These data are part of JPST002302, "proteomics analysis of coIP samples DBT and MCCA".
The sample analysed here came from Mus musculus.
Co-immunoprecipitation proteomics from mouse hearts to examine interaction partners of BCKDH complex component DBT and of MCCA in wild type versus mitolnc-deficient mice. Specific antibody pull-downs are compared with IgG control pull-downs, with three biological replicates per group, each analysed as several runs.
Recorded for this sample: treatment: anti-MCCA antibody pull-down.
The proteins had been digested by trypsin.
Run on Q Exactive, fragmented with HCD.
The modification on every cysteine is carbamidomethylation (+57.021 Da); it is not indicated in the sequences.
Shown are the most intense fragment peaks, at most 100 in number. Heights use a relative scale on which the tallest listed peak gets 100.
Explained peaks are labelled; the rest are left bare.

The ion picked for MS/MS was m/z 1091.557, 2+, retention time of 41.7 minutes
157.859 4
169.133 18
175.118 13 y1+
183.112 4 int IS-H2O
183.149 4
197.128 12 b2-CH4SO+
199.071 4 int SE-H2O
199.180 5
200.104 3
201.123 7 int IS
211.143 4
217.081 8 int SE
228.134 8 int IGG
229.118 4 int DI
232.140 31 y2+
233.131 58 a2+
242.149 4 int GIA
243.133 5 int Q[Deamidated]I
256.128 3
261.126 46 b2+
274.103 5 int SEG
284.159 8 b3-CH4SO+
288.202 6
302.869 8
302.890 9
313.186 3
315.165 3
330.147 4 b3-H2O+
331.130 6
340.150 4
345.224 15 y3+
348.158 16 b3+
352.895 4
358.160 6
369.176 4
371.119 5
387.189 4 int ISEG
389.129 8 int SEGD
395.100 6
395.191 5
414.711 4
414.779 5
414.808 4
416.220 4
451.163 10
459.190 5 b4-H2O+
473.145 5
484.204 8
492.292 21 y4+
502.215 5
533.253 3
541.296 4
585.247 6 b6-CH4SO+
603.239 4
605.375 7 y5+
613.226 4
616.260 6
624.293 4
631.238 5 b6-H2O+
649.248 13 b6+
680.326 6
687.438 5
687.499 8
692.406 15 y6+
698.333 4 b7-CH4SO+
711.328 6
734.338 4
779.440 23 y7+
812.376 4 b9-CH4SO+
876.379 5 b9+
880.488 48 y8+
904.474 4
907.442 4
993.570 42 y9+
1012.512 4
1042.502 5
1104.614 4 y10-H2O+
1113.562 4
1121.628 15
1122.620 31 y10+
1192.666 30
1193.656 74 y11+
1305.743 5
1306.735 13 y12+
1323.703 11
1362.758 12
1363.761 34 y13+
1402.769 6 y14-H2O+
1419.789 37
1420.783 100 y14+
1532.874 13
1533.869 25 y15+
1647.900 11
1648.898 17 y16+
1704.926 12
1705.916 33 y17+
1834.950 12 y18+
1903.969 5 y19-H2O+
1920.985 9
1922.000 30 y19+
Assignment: M[Oxidation]ISEGDIGGIAQ[Deamidated]ITSSLFLGR 95%
Modifications: oxidation on M1 and deamidation on Q12 | Matched intensity: 69% | Bond coverage: 19 of 20 | Protein: Dual specificity protein phosphatase 14 (Dusp14, Q9JLY7) | Protein positions: 18-38 | Residues the ladder does not order: M1-I2